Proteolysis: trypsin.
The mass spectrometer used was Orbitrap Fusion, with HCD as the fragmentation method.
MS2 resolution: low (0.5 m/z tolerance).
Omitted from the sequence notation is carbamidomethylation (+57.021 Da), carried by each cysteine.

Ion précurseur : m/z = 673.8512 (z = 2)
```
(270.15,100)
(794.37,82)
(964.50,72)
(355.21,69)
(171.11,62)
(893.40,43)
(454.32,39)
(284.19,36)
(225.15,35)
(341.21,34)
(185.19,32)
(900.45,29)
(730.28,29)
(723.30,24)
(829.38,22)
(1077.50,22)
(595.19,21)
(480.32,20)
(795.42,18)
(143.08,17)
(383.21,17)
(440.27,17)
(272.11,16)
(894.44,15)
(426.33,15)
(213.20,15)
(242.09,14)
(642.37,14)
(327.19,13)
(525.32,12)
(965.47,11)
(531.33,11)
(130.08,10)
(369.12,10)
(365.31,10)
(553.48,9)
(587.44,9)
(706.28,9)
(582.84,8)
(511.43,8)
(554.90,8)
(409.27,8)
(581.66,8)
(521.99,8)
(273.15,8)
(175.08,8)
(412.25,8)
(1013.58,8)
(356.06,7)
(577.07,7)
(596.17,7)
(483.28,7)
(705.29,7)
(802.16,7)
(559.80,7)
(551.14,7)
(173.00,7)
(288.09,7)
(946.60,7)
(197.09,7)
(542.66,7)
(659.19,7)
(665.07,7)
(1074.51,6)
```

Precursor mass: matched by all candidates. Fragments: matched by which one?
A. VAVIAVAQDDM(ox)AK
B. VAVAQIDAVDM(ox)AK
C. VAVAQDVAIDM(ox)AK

A: VAVIAVAQDDM(ox)AK. Matched ions (b and y): 13 for A, 8 for B and 6 for C.

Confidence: 99%
Fragment matches: 480.32 (y4); 595.19 (y5); 723.30 (y6); 794.37 (y7); 893.40 (y8); 964.50 (y9); 1077.50 (y10); 171.11 (b2); 270.15 (b3); 383.21 (b4); 454.32 (b5); 553.48 (b6); 130.08 (y1-NH3); 705.29 (y6-H2O); 706.28 (y6-NH3); 143.08 (a2); 242.09 (a3); 426.33 (a5); 365.31 (b4-H2O or y3); 665.07 (p-H2O²⁺); 596.17 (y5 iso1); 795.42 (y7 iso1); 894.44 (y8 iso1)